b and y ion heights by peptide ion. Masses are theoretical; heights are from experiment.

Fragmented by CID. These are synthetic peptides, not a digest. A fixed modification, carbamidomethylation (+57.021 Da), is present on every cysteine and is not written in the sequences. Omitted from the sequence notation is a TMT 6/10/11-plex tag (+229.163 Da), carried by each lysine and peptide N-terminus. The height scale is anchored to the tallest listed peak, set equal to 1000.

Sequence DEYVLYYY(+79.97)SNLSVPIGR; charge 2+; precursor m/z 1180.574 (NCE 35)
<pre>
345.224/110 y(3)
442.277/770 y(4)
474.240/320 b(2)
541.346/140 y(5)
593.287/10 y(10)^2
628.378/210 y(6)
637.303/490 b(3)
736.371/790 b(4)
741.462/150 y(7)
756.350/30 y(12)^2
849.456/1000 b(5)
855.505/170 y(8)
862.426/70 y(14)^2
942.537/230 y(9)
943.958/200 y(15)^2
1012.519/940 b(6)
1185.566/20 y(10)
1348.630/560 y(11)
1418.612/130 b(8)
1505.644/40 b(9)
1511.693/790 y(12)
1619.687/110 b(10)
1624.777/500 y(13)
1723.845/220 y(14)
1732.771/270 b(11)
1819.803/40 b(12)
1886.909/220 y(15)
1918.871/130 b(13)
</pre>

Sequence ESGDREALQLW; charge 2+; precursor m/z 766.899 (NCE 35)
<pre>
318.181/40 y(2)
359.213/70 b(1)
387.701/30 b(5)^2
446.245/40 b(2)
452.222/40 b(6)^2
458.256/60 y(7)^2
487.741/30 b(7)^2
503.266/20 b(3)
515.769/10 y(8)^2
544.280/90 y(9)^2
559.324/10 y(4)
587.796/60 y(10)^2
608.312/880 b(9)^2
618.293/340 b(4)
630.361/40 y(5)
664.854/1000 b(10)^2
759.404/260 y(6)
774.394/20 b(5)
903.437/50 b(6)
915.505/290 y(7)
974.474/30 b(7)
1030.532/50 y(8)
1087.558/80 b(8)
1174.585/100 y(10)
1215.617/100 b(9)
1328.701/10 b(10)
</pre>

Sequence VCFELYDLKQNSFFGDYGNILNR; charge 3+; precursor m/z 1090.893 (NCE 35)
<pre>
329.239/20 b(1)
402.246/10 y(3)
489.269/30 b(2)
515.330/20 y(4)
629.373/10 y(5)
636.338/30 b(3)
658.325/10 y(11)^2
686.394/30 y(6)
758.863/10 y(13)^2
765.380/140 b(4)
813.952/110 b(9)^2
822.892/40 y(14)^2
849.458/620 y(7)
877.981/80 b(10)^2
878.464/160 b(5)
935.003/110 b(11)^2
964.485/50 y(8)
978.519/100 b(12)^2
1001.521/70 y(15)^2
1021.506/110 y(9)
1041.528/130 b(6)
1052.053/120 b(13)^2
1058.063/1000 y(16)^2
1115.576/50 y(17)^2
1125.587/140 b(14)^2
1154.098/40 b(15)^2
1156.555/470 b(7)
1168.575/80 y(10)
1197.108/70 y(18)^2
1211.611/530 b(16)^2
1253.650/120 y(19)^2
1269.639/40 b(8)
1293.143/40 b(17)^2
1315.643/60 y(11)
1318.171/30 y(20)^2
1321.654/20 b(18)^2
1378.675/160 b(19)^2
1391.706/20 y(21)^2
1402.675/80 y(12)
1435.217/90 b(20)^2
1471.721/120 y(22)^2
1491.759/70 b(21)^2
1516.718/70 y(13)
1548.781/180 b(22)^2
1626.897/30 b(9)
1644.776/50 y(14)
1754.955/10 b(10)
</pre>

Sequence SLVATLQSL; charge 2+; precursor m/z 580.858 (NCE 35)
<pre>
219.134/357 y(2)
347.193/321 y(3)
430.286/71 b(2)
460.277/214 y(4)
529.355/321 b(3)
561.324/250 y(5)
600.392/357 b(4)
632.361/250 y(6)
701.440/607 b(5)
731.430/71 y(7)
814.524/893 b(6)
942.582/1000 b(7)
</pre>

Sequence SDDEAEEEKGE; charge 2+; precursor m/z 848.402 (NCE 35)
<pre>
317.202/30 b(1)
432.229/270 b(2)
475.237/20 y(6)^2
510.756/20 y(7)^2
547.256/430 b(3)
562.340/230 y(3)
575.277/20 y(8)^2
676.299/310 b(4)
690.304/10 y(10)^2
691.382/210 y(4)
746.364/430 b(9)^2
747.336/180 b(5)
774.875/1000 b(10)^2
820.425/240 y(5)
876.378/160 b(6)
949.468/70 y(6)
1005.421/180 b(7)
1020.505/280 y(7)
1134.464/210 b(8)
1149.547/310 y(8)
1264.574/200 y(9)
1379.601/60 y(10)
</pre>

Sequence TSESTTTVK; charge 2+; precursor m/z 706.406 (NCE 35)
<pre>
331.218/293 b(1)
376.276/1000 y(1)
389.747/91 y(5)^2
418.250/121 b(2)
433.263/40 y(6)^2
475.344/364 y(2)
541.301/131 y(8)^2
547.292/899 b(3)
576.392/657 y(3)
634.325/313 b(4)
677.440/768 y(4)
735.372/505 b(5)
778.487/424 y(5)
836.420/303 b(6)
865.519/929 y(6)
937.468/455 b(7)
994.562/283 y(7)
1036.536/434 b(8)
1081.594/798 y(8)
</pre>

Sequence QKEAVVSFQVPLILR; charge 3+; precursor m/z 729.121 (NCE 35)
<pre>
288.203/20 y(2)
306.216/10 y(5)^2
358.229/80 b(1)
401.287/30 y(3)
422.768/350 b(3)^2
458.287/550 b(4)^2
507.821/1000 b(5)^2
514.371/30 y(4)
536.829/10 y(9)^2
557.355/720 b(6)^2
600.871/640 b(7)^2
611.424/720 y(5)
635.898/10 y(11)^2
671.416/20 y(12)^2
674.405/150 b(8)^2
710.492/430 y(6)
715.487/70 b(2)
738.435/520 b(9)^2
787.969/760 b(10)^2
836.495/20 b(11)^2
838.551/270 y(7)
844.529/30 b(3)
893.037/70 b(12)^2
914.567/120 y(14)^2
915.566/60 b(4)
949.579/60 b(13)^2
985.619/220 y(8)
1006.121/70 b(14)^2
1014.635/560 b(5)
1072.651/430 y(9)
1113.703/70 b(6)
1171.720/230 y(10)
1200.735/20 b(7)
1270.788/60 y(11)
1341.825/60 y(12)
1347.804/10 b(8)
1574.931/20 b(10)
</pre>

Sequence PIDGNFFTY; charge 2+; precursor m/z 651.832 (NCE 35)
<pre>
283.129/572 y(2)
430.197/286 y(3)
440.307/143 b(2)
577.266/143 y(4)
748.330/143 y(6)
873.467/572 b(6)
976.441/572 y(8)
1020.535/1000 b(7)
1121.583/286 b(8)
</pre>

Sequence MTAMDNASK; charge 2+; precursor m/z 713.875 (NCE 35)
<pre>
324.698/10 y(4)^2
361.211/210 b(1)
376.276/320 y(1)
462.258/160 b(2)
463.308/230 y(2)
533.295/130 b(3)
534.345/130 y(3)
648.388/1000 y(4)
664.336/250 b(4)
763.415/170 y(5)
779.363/890 b(5)
893.406/140 b(6)
894.455/230 y(6)
964.443/100 b(7)
965.492/210 y(7)
1051.475/170 b(8)
1066.540/480 y(8)
</pre>